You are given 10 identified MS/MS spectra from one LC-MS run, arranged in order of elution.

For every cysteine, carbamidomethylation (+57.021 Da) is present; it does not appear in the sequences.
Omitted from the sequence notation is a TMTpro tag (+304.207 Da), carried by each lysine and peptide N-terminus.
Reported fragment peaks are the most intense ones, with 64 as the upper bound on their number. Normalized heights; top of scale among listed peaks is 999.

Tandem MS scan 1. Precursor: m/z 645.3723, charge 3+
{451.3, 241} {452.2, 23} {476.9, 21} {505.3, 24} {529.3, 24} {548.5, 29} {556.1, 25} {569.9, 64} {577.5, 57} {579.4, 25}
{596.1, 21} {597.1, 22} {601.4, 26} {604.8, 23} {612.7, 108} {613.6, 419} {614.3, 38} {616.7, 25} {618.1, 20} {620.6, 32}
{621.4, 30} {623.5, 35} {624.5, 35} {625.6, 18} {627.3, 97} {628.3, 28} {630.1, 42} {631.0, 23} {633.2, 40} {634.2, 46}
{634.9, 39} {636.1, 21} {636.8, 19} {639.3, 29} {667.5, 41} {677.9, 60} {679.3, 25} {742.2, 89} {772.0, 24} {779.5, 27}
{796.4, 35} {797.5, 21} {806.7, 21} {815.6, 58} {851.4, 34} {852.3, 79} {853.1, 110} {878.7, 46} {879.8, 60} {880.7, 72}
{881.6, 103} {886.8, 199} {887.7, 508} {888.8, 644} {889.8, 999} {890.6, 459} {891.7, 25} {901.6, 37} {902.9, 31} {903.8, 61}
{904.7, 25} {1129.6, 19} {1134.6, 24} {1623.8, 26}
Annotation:
- 451.3: y1
- 667.5: y3
- 796.4: y4
- 772.0: y8²⁺
- 577.5: b3
- 569.9: b5²⁺
- 677.9: b7²⁺
- 742.2: b8²⁺
- 452.2: y1 isotope
- 797.5: y4 isotope
Ranking: {"SANKEESEK": "good, 90%"}
Neutral mass: 1933.095 Da

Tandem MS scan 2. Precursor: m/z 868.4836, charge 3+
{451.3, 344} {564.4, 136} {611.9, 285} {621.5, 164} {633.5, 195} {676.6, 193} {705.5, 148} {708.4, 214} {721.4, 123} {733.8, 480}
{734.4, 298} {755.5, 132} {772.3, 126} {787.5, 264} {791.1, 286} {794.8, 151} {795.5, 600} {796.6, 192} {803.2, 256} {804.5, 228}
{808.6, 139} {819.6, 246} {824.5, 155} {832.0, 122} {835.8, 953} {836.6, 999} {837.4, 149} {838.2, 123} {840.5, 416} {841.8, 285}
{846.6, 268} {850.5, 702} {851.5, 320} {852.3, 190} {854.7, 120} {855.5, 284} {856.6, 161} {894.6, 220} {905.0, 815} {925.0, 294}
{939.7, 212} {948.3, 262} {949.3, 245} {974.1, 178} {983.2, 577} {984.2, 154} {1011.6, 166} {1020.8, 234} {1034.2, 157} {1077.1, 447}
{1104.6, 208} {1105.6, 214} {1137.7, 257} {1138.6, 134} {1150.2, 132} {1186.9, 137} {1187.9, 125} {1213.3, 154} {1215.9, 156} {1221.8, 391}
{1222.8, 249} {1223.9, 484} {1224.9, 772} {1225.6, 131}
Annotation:
- 451.3: y1
- 564.4: y2
- 621.5: y3
- 708.4: y4
- 795.5: y5
- 894.6: y6
- 1137.7: y8
- 611.9: b5²⁺
- 676.6: b6²⁺
- 733.8: b7²⁺
- 791.1: b8²⁺
- 855.5: b9²⁺
- 905.0: b10²⁺
- 1020.8: b13²⁺
- 1077.1: b14²⁺
- 983.2: b12-H2O²⁺
- 796.6: y5 isotope
- 1138.6: y8 isotope
Ranking: {"KEQVEEDNEVSSGLK": "firm, 99%"}
Neutral mass: 2602.429 Da

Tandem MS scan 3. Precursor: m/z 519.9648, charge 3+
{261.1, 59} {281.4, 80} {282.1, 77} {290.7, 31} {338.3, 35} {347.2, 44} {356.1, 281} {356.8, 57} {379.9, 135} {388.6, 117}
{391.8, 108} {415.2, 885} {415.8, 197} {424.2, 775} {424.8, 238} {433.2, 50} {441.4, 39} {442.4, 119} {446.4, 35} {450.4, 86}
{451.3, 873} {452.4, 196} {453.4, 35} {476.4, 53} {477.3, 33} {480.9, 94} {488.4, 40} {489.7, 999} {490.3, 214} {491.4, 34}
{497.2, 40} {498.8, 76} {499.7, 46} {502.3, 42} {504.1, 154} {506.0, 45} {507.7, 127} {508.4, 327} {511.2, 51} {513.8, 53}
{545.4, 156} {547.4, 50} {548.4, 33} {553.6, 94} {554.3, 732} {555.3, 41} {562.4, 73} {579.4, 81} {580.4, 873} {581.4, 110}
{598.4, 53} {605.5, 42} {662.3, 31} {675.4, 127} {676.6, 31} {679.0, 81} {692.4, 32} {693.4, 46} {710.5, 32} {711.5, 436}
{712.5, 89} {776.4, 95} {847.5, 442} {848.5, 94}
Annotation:
- 451.3: y1
- 580.4: y2
- 290.7: y2²⁺
- 711.5: y3
- 391.8: y4²⁺
- 442.4: y5²⁺
- 547.4: b2
- 675.4: b3
- 776.4: b4
- 388.6: b4²⁺
- 847.5: b5
- 424.2: b5²⁺
- 489.7: b6²⁺
- 554.3: b7²⁺
- 693.4: y3-H2O
- 379.9: b4-H2O²⁺
- 415.2: b5-H2O²⁺
- 480.9: b6-H2O²⁺
- 545.4: b7-H2O²⁺
- 452.4: y1 isotope
- 581.4: y2 isotope
- 676.6: b3 isotope
- 712.5: y3 isotope
- 848.5: b5 isotope
Ranking: {"ELQTAMEK": "firm, 99%"}
Neutral mass: 1556.873 Da

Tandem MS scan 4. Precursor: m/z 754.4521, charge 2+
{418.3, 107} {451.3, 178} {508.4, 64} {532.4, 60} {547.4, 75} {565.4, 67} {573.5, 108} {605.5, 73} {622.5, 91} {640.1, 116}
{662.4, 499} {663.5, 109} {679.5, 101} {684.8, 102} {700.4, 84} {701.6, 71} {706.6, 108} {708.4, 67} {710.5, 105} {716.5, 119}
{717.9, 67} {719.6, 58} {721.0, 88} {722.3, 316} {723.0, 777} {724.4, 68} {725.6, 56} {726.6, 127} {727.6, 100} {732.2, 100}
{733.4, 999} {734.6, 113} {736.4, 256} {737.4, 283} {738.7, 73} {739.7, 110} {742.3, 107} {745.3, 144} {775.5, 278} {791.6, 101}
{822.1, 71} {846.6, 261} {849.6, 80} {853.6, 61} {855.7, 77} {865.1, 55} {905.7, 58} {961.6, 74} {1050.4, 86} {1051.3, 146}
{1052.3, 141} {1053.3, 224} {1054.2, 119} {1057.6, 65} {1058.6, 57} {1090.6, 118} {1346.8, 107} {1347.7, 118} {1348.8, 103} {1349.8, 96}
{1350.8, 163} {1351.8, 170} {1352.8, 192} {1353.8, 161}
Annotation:
- 451.3: y1
- 565.4: y2
- 733.4: y4
- 846.6: y5
- 961.6: y6
- 1090.6: y7
- 418.3: b1
- 662.4: b3
- 775.5: b4
- 1057.6: b7
- 663.5: b3 isotope
- 734.6: y4 isotope
Ranking: {"IEDIPANK": "firm, 99%"}
Neutral mass: 1506.890 Da

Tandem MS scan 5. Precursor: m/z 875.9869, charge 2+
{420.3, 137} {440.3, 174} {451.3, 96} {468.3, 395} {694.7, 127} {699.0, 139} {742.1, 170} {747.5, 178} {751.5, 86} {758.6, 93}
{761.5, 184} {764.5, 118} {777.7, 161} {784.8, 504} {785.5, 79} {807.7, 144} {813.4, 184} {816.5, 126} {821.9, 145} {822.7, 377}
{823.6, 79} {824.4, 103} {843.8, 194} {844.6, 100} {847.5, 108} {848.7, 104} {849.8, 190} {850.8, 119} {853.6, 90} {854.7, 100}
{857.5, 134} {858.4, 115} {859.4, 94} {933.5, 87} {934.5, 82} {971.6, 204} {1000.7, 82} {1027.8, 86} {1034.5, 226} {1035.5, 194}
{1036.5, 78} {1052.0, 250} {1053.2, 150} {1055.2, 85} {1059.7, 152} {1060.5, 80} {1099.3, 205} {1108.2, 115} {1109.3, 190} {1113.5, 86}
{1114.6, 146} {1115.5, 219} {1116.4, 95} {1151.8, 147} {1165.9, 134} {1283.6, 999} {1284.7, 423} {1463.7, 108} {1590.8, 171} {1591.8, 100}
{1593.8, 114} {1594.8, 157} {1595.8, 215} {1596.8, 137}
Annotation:
- 1000.7: y8
- 1283.6: y11
- 468.3: b1
- 751.5: b4
- 1463.7: b10
- 440.3: a1
- 1284.7: y11 isotope
Ranking: {"YPSVLNLNEELR": "good, 90%"}
Neutral mass: 1749.959 Da

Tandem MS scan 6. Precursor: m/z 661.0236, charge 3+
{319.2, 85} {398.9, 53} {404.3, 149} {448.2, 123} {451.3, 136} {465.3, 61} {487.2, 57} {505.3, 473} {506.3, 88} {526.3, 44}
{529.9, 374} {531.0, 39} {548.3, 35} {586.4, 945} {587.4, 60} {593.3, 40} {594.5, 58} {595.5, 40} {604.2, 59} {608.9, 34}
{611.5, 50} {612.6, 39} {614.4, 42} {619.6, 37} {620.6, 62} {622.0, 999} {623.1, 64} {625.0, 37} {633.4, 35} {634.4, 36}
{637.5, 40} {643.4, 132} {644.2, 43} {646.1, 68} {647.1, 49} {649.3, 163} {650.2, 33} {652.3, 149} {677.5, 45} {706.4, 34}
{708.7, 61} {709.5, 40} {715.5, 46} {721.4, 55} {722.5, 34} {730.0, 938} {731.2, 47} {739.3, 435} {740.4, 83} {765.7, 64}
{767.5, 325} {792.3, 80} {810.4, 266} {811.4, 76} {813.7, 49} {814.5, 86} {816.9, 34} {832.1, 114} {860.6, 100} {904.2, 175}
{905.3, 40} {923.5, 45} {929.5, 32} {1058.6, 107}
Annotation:
- 319.2: y3
- 448.2: y4
- 505.3: y5
- 652.3: y6
- 739.3: y7
- 810.4: y8
- 923.5: y9
- 404.3: b1
- 614.4: b3
- 715.5: b4
- 814.5: b5
- 929.5: b6
- 1058.6: b7
- 529.9: b7²⁺
- 622.0: b9²⁺
- 767.5: b12²⁺
- 832.1: b13²⁺
- 860.6: b14²⁺
- 904.2: b15²⁺
- 487.2: y5-H2O
- 721.4: y7-H2O
- 792.3: y8-H2O
- 730.0: b11-H2O²⁺
- 586.4: a3 or b8²⁺
- 506.3: y5 isotope
- 740.4: y7 isotope
- 811.4: y8 isotope
Ranking: {"VPLTVDEIASFGEGSR": "firm, 99%"}
Neutral mass: 1980.049 Da

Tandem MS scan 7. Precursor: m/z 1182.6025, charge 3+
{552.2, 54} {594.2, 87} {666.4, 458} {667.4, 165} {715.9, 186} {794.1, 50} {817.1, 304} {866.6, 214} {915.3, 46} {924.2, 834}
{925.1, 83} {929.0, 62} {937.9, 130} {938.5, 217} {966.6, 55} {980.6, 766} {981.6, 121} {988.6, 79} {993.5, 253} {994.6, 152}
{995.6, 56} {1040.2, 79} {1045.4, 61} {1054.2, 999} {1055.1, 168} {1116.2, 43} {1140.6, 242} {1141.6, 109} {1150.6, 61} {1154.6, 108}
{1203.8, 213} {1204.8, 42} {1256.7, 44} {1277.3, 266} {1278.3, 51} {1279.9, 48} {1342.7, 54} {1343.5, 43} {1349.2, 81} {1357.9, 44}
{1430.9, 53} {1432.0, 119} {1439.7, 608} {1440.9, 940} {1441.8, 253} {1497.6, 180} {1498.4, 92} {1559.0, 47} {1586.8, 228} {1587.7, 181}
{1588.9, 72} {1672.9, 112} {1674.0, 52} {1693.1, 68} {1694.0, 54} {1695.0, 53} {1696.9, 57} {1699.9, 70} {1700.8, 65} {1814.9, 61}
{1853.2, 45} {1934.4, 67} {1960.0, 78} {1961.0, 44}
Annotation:
- 666.4: y6
- 993.5: y9
- 1140.6: y10
- 1342.7: y12
- 1439.7: y13
- 1586.8: y14
- 794.1: y14²⁺
- 1699.9: y15
- 1814.9: y16
- 1116.2: y20²⁺
- 594.2: b5²⁺
- 715.9: b7²⁺
- 817.1: b9²⁺
- 866.6: b10²⁺
- 924.2: b11²⁺
- 1960.0: b12
- 980.6: b12²⁺
- 1054.2: b13²⁺
- 1203.8: b16²⁺
- 1277.3: b17²⁺
- 1440.9: b20²⁺
- 552.2: y5-NH3
- 1432.0: b20-H2O²⁺
- 667.4: y6 isotope
- 994.6: y9 isotope
- 1141.6: y10 isotope
- 1343.5: y12 isotope
- 1587.7: y14 isotope
- 1700.8: y15 isotope
- 1961.0: b12 isotope
Ranking: {"KTSFDQDSDVDIFPSDFPTEPPSLPR": "firm, 99%"}
Neutral mass: 3544.786 Da

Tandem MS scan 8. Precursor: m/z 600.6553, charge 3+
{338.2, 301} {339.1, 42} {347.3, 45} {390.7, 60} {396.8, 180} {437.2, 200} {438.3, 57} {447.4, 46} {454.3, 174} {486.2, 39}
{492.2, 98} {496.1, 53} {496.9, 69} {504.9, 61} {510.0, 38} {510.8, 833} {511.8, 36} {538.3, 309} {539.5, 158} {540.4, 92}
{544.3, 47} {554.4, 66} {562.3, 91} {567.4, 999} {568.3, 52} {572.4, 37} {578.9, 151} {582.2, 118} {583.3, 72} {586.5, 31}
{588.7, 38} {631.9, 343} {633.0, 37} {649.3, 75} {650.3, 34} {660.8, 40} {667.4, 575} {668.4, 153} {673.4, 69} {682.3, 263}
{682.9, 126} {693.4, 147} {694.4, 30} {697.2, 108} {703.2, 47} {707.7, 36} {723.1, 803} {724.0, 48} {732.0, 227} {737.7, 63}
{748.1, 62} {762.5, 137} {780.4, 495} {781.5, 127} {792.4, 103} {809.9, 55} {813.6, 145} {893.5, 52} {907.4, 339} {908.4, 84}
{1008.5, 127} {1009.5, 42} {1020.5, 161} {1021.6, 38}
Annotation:
- 338.2: y2
- 437.2: y3
- 538.3: y4
- 667.4: y5
- 780.4: y6
- 390.7: y6²⁺
- 893.5: y7
- 447.4: y7²⁺
- 1008.5: y8
- 504.9: y8²⁺
- 554.4: y9²⁺
- 562.3: b2
- 693.4: b3
- 792.4: b4
- 396.8: b4²⁺
- 907.4: b5
- 454.3: b5²⁺
- 1020.5: b6
- 510.8: b6²⁺
- 567.4: b7²⁺
- 631.9: b8²⁺
- 682.3: b9²⁺
- 732.0: b10²⁺
- 813.6: b11²⁺
- 649.3: y5-H2O
- 544.3: b2-H2O
- 723.1: b10-H2O²⁺
- 438.3: y3 isotope
- 668.4: y5 isotope
- 694.4: b3 isotope
- 781.5: y6 isotope
- 908.4: b5 isotope
- 1009.5: y8 isotope
- 1021.6: b6 isotope
Ranking: {"QEMVDIIETVYR": "firm, 99%"}
Neutral mass: 1798.944 Da

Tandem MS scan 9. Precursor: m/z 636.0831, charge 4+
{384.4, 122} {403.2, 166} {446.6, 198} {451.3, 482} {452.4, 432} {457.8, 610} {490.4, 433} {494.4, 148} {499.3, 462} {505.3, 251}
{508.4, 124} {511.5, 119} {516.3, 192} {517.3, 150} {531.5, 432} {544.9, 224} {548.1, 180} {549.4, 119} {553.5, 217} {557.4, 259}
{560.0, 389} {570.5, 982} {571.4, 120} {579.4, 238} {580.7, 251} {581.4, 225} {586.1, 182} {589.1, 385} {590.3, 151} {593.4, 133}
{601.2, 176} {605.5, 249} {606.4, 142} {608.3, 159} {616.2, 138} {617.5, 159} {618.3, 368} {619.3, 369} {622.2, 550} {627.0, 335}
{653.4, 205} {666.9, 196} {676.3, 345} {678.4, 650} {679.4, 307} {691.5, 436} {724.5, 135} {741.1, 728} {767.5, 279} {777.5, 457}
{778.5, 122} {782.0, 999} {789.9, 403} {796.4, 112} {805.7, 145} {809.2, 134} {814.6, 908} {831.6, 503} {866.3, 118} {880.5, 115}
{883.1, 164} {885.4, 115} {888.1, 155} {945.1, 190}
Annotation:
- 403.2: y3
- 516.3: y4
- 653.4: y5
- 767.5: y6
- 880.5: y7
- 548.1: y9²⁺
- 605.5: y10²⁺
- 691.5: y12²⁺
- 741.1: y13²⁺
- 814.6: y14²⁺
- 883.1: y15²⁺
- 589.1: y15³⁺
- 622.2: y16³⁺
- 549.4: b2
- 678.4: b3
- 777.5: b4
- 457.8: b5²⁺
- 666.9: b9²⁺
- 724.5: b10²⁺
- 782.0: b11²⁺
- 831.6: b12²⁺
- 888.1: b13²⁺
- 945.1: b14²⁺
- 676.3: b15³⁺
- 789.9: b18³⁺
- 679.4: b3 isotope
- 778.5: b4 isotope
Ranking: {"MLEVHFVGDDDVLNHILDR": "firm, 99%"}
Neutral mass: 2540.303 Da

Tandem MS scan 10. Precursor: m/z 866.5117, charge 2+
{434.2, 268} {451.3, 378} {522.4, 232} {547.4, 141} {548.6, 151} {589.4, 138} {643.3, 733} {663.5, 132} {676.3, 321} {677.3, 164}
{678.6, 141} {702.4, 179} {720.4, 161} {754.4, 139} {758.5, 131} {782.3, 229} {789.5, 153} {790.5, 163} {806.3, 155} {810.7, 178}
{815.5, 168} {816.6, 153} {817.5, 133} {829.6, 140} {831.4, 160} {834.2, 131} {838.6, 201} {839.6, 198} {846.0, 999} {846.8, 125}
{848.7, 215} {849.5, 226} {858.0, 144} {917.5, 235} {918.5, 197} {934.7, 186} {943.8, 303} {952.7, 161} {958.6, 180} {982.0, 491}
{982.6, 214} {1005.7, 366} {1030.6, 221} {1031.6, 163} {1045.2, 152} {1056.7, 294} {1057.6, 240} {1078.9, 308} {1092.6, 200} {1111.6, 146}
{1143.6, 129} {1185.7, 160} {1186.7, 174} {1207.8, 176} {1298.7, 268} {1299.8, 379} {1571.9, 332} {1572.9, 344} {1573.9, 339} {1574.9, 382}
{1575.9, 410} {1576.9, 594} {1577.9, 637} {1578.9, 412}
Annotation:
- 589.4: y5
- 702.4: y6
- 815.5: y7
- 1056.7: y9
- 1185.7: y10
- 1298.7: y11
- 434.2: b1
- 547.4: b2
- 676.3: b3
- 789.5: b4
- 917.5: b5
- 1030.6: b6
- 1143.6: b7
- 677.3: b3 isotope
- 1031.6: b6 isotope
- 1057.6: y9 isotope
Ranking: {"ELELQILTEAIR": "good, 90%"}
Neutral mass: 1731.009 Da

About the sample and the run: Organism: Homo sapiens. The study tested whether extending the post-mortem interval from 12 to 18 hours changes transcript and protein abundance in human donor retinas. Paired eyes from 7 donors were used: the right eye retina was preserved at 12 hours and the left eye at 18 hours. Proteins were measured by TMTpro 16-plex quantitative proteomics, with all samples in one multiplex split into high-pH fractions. The sample: material: retina (macular punch inferior to fovea); mixed in multiplex: post-mortem interval 12 h and 18 h, 7 donors; fraction: high pH fraction 26% acetonitrile. The proteins were cleaved with trypsin. Mass spectrometer: Orbitrap Eclipse. Fragmentation method: CID. Expect fragment mass errors of up to 0.5 m/z.